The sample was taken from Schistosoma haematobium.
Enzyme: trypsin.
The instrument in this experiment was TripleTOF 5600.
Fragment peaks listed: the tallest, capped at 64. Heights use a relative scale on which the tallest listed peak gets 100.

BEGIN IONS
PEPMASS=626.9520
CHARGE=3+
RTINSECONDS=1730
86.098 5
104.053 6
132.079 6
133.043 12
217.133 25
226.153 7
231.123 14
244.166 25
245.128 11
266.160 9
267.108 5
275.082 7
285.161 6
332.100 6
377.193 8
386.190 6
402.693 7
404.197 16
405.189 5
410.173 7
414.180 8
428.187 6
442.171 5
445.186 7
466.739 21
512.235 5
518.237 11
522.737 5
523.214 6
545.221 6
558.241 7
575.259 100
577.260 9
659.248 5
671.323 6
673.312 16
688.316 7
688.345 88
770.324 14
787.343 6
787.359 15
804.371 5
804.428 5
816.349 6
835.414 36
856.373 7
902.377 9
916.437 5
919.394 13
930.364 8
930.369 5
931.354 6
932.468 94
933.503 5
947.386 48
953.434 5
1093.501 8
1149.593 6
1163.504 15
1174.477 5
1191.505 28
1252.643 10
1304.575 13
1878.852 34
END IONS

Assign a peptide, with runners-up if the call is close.
KHEFMNC[+57.0215]PFLGNC[+57.0215]PK, 99%

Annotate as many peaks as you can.
86.098 = imm L/I, 104.053 = imm M, 133.043 = imm C(cam), 217.133 = int. PF-28, 226.153 = y2-18, 244.166 = y2, 245.128 = int. PF, 266.160 = b2, 267.108 = int. HE, 275.082 = int. NC[+57.0215], 332.100 = int. GNC[+57.0215], 377.193 = b3-18, 404.197 = y3, 414.180 = int. HEF, 445.186 = int. LGNC[+57.0215], 466.739 = y8(2+), 518.237 = y4, 545.221 = int. HEFM, 558.241 = y5-17, 575.259 = y5, 671.323 = y6-17, 673.312 = b5, 688.345 = y6, 770.324 = b6-17, 787.359 = b6, 835.414 = y7, 919.394 = a7, 930.364 = b7-17, 932.468 = y8, 947.386 = b7, 1174.477 = b9-17, 1191.505 = b9, 1878.852 = prec

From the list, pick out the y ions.
y2, y3, y4, y5, y6, y7 and y8.

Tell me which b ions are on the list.
b2, b5, b6, b7 and b9.